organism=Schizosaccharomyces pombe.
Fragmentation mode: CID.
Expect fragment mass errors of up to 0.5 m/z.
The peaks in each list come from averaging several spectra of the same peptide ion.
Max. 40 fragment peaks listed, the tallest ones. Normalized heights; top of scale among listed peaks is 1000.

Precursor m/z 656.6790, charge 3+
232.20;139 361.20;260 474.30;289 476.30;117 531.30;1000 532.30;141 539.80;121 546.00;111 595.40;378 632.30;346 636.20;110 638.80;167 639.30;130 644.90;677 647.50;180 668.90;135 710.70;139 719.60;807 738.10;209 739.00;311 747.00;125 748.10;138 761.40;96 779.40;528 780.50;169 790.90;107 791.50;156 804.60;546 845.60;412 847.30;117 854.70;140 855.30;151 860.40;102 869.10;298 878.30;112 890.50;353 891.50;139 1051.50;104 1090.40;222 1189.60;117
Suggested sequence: FLSQPFAVAEVFTGIEGR (99%)
PTMs: none
Calculated monoisotopic mass: 1967.0153 Da
From protein: ATP synthase subunit beta, mitochondrial (atp2, P22068)
Residues: 459-476
Taxon: Schizosaccharomyces pombe
Peaks accounted for: 531.30 (y5), 719.60 (b13++), 804.60 (b15++), 779.40 (y7), 845.60 (y16-H2O++), 595.40 (b11++), 890.50 (b8), 632.30 (y6), 739.00 (b14-H2O++), 869.10 (b16++), 474.30 (y4), 361.20 (y3), 738.10 (y14-H2O++), 780.50 (y7 13C), 791.50 (b7), 532.30 (y5 13C), 854.70 (y16++), 891.50 (b8 13C), 232.20 (y2), 748.10 (b14++), 668.90 (b12++), 747.00 (y14++), 539.80 (y10++), 1189.60 (b11), 476.30 (b4), 546.00 (b10++), 761.40 (y7-H2O)